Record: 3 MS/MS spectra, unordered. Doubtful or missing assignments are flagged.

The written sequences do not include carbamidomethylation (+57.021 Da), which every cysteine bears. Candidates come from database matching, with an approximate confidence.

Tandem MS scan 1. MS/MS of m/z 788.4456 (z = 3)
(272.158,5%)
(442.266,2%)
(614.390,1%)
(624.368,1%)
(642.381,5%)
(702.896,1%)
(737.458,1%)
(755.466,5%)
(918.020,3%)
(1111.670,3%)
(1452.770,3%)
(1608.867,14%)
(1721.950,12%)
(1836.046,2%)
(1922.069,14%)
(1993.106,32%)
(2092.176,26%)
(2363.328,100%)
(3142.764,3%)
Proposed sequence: GK[hydroxyisobutyryl]VASLIGVEGGHLIDSSLGVLR
Probability: 40%
Other candidates: none of these (60%)
Precursor neutral mass: 2362.315 Da
What each peak is: 272.158 b2; 442.266 b4; 614.390 a6; 624.368 b6-H2O; 642.381 b6; 702.896 b14(2+); 737.458 b7-H2O; 755.466 b7; 918.020 y18(2+); 1452.770 y14; 1608.867 y16; 1721.950 y17; 1922.069 y19; 1993.106 y20; 2092.176 y21; 2363.328 p

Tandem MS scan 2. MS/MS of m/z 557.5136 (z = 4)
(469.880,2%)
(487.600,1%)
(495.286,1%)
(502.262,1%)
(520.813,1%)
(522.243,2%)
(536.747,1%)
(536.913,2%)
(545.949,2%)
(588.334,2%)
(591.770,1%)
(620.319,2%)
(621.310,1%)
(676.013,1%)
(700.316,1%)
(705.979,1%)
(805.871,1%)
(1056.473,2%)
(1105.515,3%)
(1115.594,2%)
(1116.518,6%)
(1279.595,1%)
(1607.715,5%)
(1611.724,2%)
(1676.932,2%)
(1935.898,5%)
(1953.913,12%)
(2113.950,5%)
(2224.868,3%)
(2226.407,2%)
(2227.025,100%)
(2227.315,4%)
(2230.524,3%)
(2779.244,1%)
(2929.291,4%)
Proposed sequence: LCQK[hydroxyisobutyryl]FGEYHKDDPNSFR
Probability: 30%
Other candidates: none of these (70%)
Precursor neutral mass: 2226.025 Da
What each peak is: 469.880 y11(3+); 620.319 y5; 1607.715 b12; 1611.724 y13; 1935.898 y15-H2O; 1953.913 y15; 2113.950 y16; 2227.025 p

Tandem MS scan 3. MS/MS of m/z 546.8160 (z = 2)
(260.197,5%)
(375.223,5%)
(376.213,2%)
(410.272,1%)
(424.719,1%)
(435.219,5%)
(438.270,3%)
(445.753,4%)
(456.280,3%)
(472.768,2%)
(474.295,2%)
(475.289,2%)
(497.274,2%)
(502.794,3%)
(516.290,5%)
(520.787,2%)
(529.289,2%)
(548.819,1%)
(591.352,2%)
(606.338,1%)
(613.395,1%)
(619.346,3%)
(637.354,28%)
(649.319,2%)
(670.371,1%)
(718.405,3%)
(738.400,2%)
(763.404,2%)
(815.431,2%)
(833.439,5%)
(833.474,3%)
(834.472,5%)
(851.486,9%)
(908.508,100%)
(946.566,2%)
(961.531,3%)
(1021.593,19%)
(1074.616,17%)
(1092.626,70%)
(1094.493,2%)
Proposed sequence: ALGK[hydroxyisobutyryl]YVDLK
Probability: 90%
PTMs: hydroxyisobutyrylation on K4
Formula: C51H85N11O15
Bond coverage: 7 of 8
Precursor neutral mass: 1091.617 Da
Order taken from the database: L8-K9
What each peak is: 260.197 y2; 375.223 y3; 438.270 b4-H2O; 445.753 y7-H2O(2+); 456.280 b4; 474.295 y4; 591.352 a5; 619.346 b5; 637.354 y5; 718.405 b6; 815.431 b7-H2O; 833.439 b7; 833.474 y6-H2O; 851.486 y6; 908.508 y7; 1021.593 y8; 1092.626 p

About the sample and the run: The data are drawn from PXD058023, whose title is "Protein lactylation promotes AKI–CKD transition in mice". Material from Mus musculus was analysed. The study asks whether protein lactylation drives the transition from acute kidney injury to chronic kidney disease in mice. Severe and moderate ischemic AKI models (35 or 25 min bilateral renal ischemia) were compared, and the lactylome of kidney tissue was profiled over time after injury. Kidney tissue ground in liquid nitrogen and lysed in 8 M urea with deacetylase inhibitors (NAM, TSA). Proteins reduced with DTT, alkylated with iodoacetamide and digested with trypsin. Lactyl-lysine peptides enriched, analysed by LC-MS/MS on a timsTOF Pro. enzyme=trypsin. Instrument used: timsTOF Pro. Fragment peaks have been charge-reduced to 1+ wherever their charge could be determined.